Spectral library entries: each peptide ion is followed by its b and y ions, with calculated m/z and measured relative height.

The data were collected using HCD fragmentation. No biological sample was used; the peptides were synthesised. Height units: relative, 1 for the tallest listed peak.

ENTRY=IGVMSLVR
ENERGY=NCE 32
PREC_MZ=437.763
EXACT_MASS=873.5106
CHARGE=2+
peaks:
171.113: 0.23 <b2>, 175.119: 0.15 <y1>, 270.181: 0.10 <b3>, 274.187: 0.03 <y2>
303.176: 0.01 <y5++>, 352.710: 0.01 <y6++>, 387.271: 0.05 <y3>, 401.222: 0.01 <b4>
474.303: 0.42 <y4>, 488.254: 0.01 <b5>, 605.344: 0.70 <y5>, 704.412: 0.23 <y6>
761.434: 1.00 <y7>
END

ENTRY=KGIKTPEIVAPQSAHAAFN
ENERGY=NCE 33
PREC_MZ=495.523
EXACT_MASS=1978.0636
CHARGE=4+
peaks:
133.061: 1.00 <y1>, 186.124: 0.02 <b2>, 280.129: 0.11 <y2>, 280.135: 0.11 <y5++>
299.208: 0.07 <b3>, 313.205: 0.01 <b6++>, 359.169: 0.02 <y7++>, 377.727: 0.13 <b7++>
427.303: 0.02 <b4>, 434.269: 0.38 <b8++>, 471.725: 0.02 <y9++>, 483.803: 0.38 <b9++>
519.321: 0.41 <b10++>, 519.963: 0.09 <b15+++>, 528.350: 0.05 <b5>, 543.642: 0.12 <b16+++>
559.262: 0.02 <y5>, 567.321: 0.09 <b17+++>, 567.848: 0.02 <b11++>, 630.299: 0.01 <y6>
675.393: 0.01 <b13++>, 710.912: 0.01 <b14++>, 717.331: 0.07 <y7>, 754.446: 0.09 <b7>
779.441: 0.02 <b15++>, 814.960: 0.03 <b16++>, 850.478: 0.09 <b17++>, 867.530: 0.13 <b8>
966.598: 0.06 <b9>, 1037.635: 0.09 <b10>
END

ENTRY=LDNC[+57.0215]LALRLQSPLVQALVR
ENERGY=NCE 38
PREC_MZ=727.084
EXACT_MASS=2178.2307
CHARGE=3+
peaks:
175.119: 0.59 <y1>, 229.118: 0.34 <b2>, 274.187: 0.08 <y2>, 343.161: 0.15 <b3>
448.290: 0.07 <y8++>, 458.309: 0.15 <y4>, 503.192: 0.11 <b4>, 586.367: 0.29 <y5>
685.436: 0.46 <y6>, 690.428: 0.30 <y12++>, 746.970: 0.43 <y13++>, 782.488: 1.00 <y14++>
798.520: 0.17 <y7>, 839.030: 0.65 <y15++>, 895.572: 0.55 <y8>, 919.046: 0.40 <y16++>
956.498: 0.09 <b8>, 976.067: 0.61 <y17++>, 982.604: 0.45 <y9>, 1033.581: 0.56 <y18++>
1110.663: 0.15 <y10>, 1197.641: 0.10 <b10>, 1223.747: 0.17 <y11>, 1284.673: 0.07 <b11>
END

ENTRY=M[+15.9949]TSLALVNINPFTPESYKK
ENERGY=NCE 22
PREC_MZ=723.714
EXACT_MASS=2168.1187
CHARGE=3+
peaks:
147.113: 0.04 <y1>, 249.090: 0.83 <b2>, 275.208: 0.02 <y2>, 336.122: 0.14 <b3>
376.203: 0.06 <y6++>, 449.206: 0.13 <b4>, 520.244: 0.20 <b5>, 525.303: 0.04 <y4>
548.787: 0.50 <y9++>, 605.809: 0.26 <y10++>, 633.328: 0.18 <b6>, 654.346: 0.05 <y5>
662.351: 0.16 <y11++>, 719.372: 0.40 <y12++>, 732.396: 0.20 <b7>, 751.398: 0.27 <y6>
768.906: 0.48 <y13++>, 825.448: 0.51 <y14++>, 846.439: 0.28 <b8>, 852.446: 0.15 <y7>
860.967: 0.82 <y15++>, 917.509: 0.44 <y16++>, 959.523: 0.12 <b9>, 961.025: 1.00 <y17++>
999.515: 0.08 <y8>, 1011.549: 0.19 <y18++>, 1073.566: 0.09 <b10>, 1096.567: 0.59 <y9>
1210.610: 0.22 <y10>, 1437.737: 0.04 <y12>
END